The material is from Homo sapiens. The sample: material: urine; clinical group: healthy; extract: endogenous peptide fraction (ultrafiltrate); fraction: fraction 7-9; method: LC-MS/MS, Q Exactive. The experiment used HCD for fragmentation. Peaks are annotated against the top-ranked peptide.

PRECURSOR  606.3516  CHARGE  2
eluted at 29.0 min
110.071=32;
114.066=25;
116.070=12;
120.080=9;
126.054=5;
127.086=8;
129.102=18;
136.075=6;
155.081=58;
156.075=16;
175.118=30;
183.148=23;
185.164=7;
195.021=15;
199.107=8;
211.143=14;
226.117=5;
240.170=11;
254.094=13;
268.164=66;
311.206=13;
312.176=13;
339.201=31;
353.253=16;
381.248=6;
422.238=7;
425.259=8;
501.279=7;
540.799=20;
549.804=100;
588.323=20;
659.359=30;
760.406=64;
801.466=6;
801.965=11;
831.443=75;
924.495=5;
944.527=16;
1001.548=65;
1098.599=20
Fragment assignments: [(175.118, "y1+"), (312.176, "y2+"), (425.259, "y3+"), (588.323, "y4+"), (659.359, "y5+"), (760.406, "y6+"), (831.443, "y7+"), (944.527, "y8+"), (1001.548, "y9+"), (501.279, "y9++"), (1098.599, "y10+"), (549.804, "y10++"), (211.143, "b2+"), (268.164, "b3+"), (381.248, "b4+"), (540.799, "y10-H2O++"), (183.148, "a2+"), (240.170, "a3+"), (353.253, "a4+"), (127.086, "PG-CO internal"), (155.081, "PG internal"), (339.201, "PGLA internal"), (110.071, "imm(H)"), (136.075, "imm(Y)")]
First choice: IPGLATAYIHR (confidence 99%)
Formula: C56H90N16O14; Calculated monoisotopic mass: 1210.6822 Da; Mass error: +5.3 ppm; Protein match: NADH dehydrogenase [ubiquinone] 1 alpha subcomplex subunit 1 (NDUFA1, O15239); Residues the ladder does not order: none